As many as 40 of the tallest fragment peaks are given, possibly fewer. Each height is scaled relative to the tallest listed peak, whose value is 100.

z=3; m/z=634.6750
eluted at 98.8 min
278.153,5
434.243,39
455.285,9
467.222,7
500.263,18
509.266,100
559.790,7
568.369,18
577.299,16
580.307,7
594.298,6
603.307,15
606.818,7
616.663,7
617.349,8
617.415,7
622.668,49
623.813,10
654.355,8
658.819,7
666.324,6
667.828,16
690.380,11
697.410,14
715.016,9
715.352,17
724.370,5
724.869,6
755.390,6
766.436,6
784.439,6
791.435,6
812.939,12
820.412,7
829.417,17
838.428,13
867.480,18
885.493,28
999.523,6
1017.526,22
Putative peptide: LIDIIESTPETIDALMK
Estimated confidence: secure
Chemical formula: C84H144N18O29S
Calculated mass: 1901.0067 Da
Matched intensity: 65%
Bond coverage: 10 of 16
Measured neutral mass: 1901.003 Da
Order taken from the database: D3-I4, P9-E10, D13-L15, M16-K17
Annotation: 278.153 y(2); 577.299 y(5); 690.380 y(6); 791.435 y(7); 1017.526 y(9); 509.266 y(9)^2; 559.790 y(10)^2; 603.307 y(11)^2; 667.828 y(12)^2; 724.370 y(13)^2; 838.428 y(15)^2; 455.285 b(4); 568.369 b(5); 697.410 b(6); 784.439 b(7); 885.493 b(8); 999.523 y(9)-H2O; 500.263 y(9)-H2O^2; 594.298 y(11)-H2O^2; 658.819 y(12)-H2O^2; 829.417 y(15)-H2O^2; 766.436 b(7)-H2O; 867.480 b(8)-H2O; 724.869 y(13)^2+i

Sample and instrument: Digestion enzyme: trypsin. Fragmentation was carried out by CID, with LTQ Orbitrap Velos as the instrument.